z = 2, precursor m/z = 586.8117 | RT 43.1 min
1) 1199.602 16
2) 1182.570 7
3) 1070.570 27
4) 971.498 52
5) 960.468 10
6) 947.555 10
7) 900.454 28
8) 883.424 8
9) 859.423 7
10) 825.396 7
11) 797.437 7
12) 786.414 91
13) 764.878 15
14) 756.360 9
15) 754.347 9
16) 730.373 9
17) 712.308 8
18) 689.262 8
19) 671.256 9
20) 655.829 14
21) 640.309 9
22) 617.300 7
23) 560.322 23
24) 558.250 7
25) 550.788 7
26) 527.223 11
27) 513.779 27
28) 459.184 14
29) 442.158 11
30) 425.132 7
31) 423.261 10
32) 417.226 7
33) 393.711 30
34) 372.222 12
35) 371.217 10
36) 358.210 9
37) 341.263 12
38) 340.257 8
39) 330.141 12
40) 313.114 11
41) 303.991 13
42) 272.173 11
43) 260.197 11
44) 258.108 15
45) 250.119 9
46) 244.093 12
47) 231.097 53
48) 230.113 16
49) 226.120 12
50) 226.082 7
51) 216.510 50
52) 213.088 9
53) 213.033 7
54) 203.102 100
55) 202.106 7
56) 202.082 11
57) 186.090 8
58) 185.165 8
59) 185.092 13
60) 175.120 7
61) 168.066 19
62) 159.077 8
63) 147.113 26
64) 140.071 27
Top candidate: VLTELSEEPR [90%]
Modified residues: none | Precursor mass error: +0.3 ppm | Cleavages seen: 6 of 9 | Protein: Tensin-1 (TNS1, Q9GLM4) | Neutral mass: 1171.609 Da
Fragment assignments:
175.120,y1
185.165,a2
272.173,y2
617.300,y5
730.373,y6
859.423,y7
960.468,y8
Apparently also in the isolation window: TESNQEVANPEHYIK, 3+, precursor 586.95. Ions: y1 147.113, b2 231.097, y2 260.197, y3 423.261, y4 560.322, y6 786.414, y8 971.498, y9 1070.570

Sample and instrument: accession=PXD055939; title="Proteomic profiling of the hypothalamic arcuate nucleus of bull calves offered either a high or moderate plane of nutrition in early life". Taxonomy: Bos taurus. Recorded for this sample: material: hypothalamic arcuate nucleus. Digested with trypsin. Precursors were fragmented using HCD; instrument: Q Exactive HF.